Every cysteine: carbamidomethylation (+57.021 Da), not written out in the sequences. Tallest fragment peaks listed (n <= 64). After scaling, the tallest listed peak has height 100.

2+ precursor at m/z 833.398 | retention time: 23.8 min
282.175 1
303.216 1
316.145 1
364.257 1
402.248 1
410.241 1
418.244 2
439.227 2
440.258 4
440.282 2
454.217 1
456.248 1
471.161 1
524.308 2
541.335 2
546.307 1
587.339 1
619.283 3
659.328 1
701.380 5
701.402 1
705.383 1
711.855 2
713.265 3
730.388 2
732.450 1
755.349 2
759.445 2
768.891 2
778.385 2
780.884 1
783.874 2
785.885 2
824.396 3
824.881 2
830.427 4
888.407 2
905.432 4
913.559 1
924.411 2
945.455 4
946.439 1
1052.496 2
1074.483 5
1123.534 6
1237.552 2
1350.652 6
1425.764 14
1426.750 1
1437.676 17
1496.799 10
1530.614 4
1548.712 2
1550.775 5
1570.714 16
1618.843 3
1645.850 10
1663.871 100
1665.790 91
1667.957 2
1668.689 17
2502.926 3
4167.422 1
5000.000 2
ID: VESLYEDENFKHR
Assignment confidence: 90%
Molecular formula: C73H108N20O25; Monoisotopic mass: 1664.7794 Da; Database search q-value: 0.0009; Precursor neutral mass: 1664.781 Da; Order taken from the database: F10-R13
Ions assigned:
b3+ 316.145
y4+ 587.339
y9++ 619.283
y5+ 701.380
y12++ 783.874
prec-H2O++ 824.396
prec-NH3++ 824.881
y6+ 830.427
y7+ 945.455
y8+ 1074.483
y9+ 1237.552
y10+ 1350.652
y11+ 1437.676
y12-H2O+ 1548.712
prec+ 1665.790

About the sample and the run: Sample organism: Adineta vaga. Recorded for this sample: material: whole animal soluble protein extract. Proteins were subjected to digestion with trypsin. The data come from timsTOF Pro.